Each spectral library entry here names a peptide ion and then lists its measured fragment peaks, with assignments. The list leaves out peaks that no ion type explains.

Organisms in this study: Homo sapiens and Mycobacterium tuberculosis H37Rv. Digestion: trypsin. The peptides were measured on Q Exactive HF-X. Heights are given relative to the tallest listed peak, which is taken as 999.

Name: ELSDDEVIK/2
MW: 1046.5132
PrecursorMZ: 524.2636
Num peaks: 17
102.055 155 a1
129.102 397 y1-H2O
130.086 317 y1-NH3
147.112 609 y1
215.138 999 a2
225.122 220 b2-H2O
243.133 104 b2
260.196 395 y2
312.153 157 b3-H2O
318.091 98 int SDD
344.143 148 int DEV
447.132 251 int SDDE
459.170 102 int DDEV
488.306 112 y4
603.332 466 y5
718.360 359 y6
805.391 877 y7
Match probability: 99%

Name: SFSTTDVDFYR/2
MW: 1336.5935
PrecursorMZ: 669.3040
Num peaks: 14
112.087 47 immonium R-NH3
120.081 999 immonium F
136.076 294 immonium Y
158.093 77 y1-NH3
175.119 272 y1
207.113 959 a2
235.108 242 b2
485.251 151 y3
600.278 109 y4
699.347 217 y5
814.378 207 y6
915.419 281 y7
1016.472 110 y8
1103.502 561 y9
Match probability: 99%

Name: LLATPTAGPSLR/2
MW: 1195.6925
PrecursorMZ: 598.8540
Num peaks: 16
112.087 76 immonium R-NH3
158.093 80 y1-NH3
175.119 380 y1
199.181 414 a2
226.119 81 int AGP
227.176 377 b2
298.213 140 b3
399.260 68 b4
399.727 169 y8++
529.310 91 y5
701.395 67 y7
798.448 999 y8
881.491 112 y9-H2O
899.495 138 y9
952.519 79 y10-H2O
970.532 430 y10
Match probability: 99%

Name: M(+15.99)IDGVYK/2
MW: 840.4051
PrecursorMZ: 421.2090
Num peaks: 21
129.103 948 y1-H2O
130.087 775 y1-NH3
136.076 706 immonium Y
147.113 962 y1
233.132 898 a2
261.127 94 b2
272.125 302 int DGV
292.166 171 y2-H2O
310.176 956 y2
312.156 100 b3-CH4SO
369.179 88 b4-CH4SO
376.154 74 b3
389.211 999 precursor-CH4SO++
391.233 131 y3-H2O
412.697 165 precursor-NH3++
466.267 382 y4
468.246 304 b5-CH4SO
581.293 756 y5
631.309 141 b6-CH4SO
676.369 80 y6-H2O
694.378 174 y6
Match probability: 99%

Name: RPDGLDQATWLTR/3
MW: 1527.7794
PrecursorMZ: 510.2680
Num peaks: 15
101.071 999 immonium Q
158.093 110 y1-NH3
159.092 208 immonium W
175.119 752 y1
205.097 403 b4-NH3++
254.161 97 b2
276.167 98 y2
389.251 260 y3
426.210 122 b4
539.294 128 b5
575.330 218 y4
654.322 297 b6
676.379 229 y5
729.409 110 y6-H2O
782.380 182 b7
Match probability: 99%